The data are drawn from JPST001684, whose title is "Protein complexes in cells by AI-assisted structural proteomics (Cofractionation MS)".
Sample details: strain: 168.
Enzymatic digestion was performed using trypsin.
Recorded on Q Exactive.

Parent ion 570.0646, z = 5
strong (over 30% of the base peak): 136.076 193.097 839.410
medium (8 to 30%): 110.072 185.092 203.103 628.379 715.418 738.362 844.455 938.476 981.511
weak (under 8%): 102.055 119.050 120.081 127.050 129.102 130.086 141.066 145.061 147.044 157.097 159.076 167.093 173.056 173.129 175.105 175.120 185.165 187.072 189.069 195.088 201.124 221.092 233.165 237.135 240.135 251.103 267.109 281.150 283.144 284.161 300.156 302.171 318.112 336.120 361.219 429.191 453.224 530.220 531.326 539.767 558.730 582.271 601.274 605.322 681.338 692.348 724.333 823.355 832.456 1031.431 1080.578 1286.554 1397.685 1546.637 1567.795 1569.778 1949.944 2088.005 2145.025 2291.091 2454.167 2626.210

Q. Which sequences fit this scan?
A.
1. GYGDYFGHSTGHGLGMEVHESPGLSVR - 98%

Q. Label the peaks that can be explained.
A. 102.055 immonium E | 110.072 immonium H | 120.081 immonium F | 136.076 immonium Y | 141.066 int TG-18 | 145.061 int GD-28 | 157.097 int SP-28 | 159.076 int TG | 167.093 int GH-28 | 173.056 int GD | 173.129 int LS-28 | 175.120 y1 | 185.092 int SP | 189.069 int GM | 193.097 a2 | 195.088 int GH | 201.124 int LS | 221.092 b2 | 237.135 int VH | 267.109 int HE | 318.112 int GME | 336.120 int YGD | 361.219 y3 | 429.191 int FGHS | 531.326 y5 | 605.322 y11^2 | 628.379 y6 | 715.418 y7 | 844.455 y8 | 981.511 y9 | 1080.578 y10 | 1397.685 y13 | 1567.795 y15 | 1949.944 y19 | 2291.091 y22 | 2454.167 y23 | 2626.210 y25

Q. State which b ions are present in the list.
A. b2.

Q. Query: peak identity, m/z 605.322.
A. The peak at m/z 605.322 is the ion y11^2, which here means the last 11 residues (EVHESPGLSVR), charge 2+.

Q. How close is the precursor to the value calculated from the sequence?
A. Computed m/z 570.0648, giving -0.4 ppm error.

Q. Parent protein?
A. Uncharacterized peptidase YqhT (yqhT, P54518), residues 276 to 302.